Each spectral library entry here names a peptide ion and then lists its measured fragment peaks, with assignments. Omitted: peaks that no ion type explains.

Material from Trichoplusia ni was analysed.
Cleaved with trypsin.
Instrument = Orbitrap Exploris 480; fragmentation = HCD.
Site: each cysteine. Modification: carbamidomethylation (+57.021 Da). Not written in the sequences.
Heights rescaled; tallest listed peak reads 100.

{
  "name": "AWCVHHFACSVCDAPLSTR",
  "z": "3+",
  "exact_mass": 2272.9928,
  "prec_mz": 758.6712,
  "mz": [120.0816, 133.0439, 159.0928, 175.1202, 230.1298, 258.1259, 275.1264, 276.0671, 285.1375, 287.1737, 347.1040, 363.2011, 397.1688, 418.1574, 460.2230, 476.2861, 505.2302, 556.3136, 573.3396, 585.2475, 619.7593, 644.3779, 654.2844, 791.3406, 919.4365, 1008.9572, 1018.5065, 1105.5392, 1169.4833, 1265.5710, 1336.6124, 1483.6766],
  "intensity": [17, 32, 14, 14, 30, 32, 10, 10, 8, 17, 13, 18, 10, 13, 14, 13, 15, 11, 72, 18, 34, 75, 12, 15, 100, 19, 18, 15, 10, 11, 19, 18],
  "assignment": ["F immonium", "C(cam) immonium", "W immonium", "y1", "a2", "b2", "int. HH", "int. CD", "int. HF", "y5²⁺", "int. CDA", "y3", "int. CVH", "b3", "y8²⁺", "y4", "b8²⁺", "y5-NH3", "y5", "b9²⁺", "b10-H2O²⁺", "y6", "b5", "b6", "y8", "y17²⁺", "y9", "y10", "b9", "y11", "y12", "y13"]
}
How sure: 0.99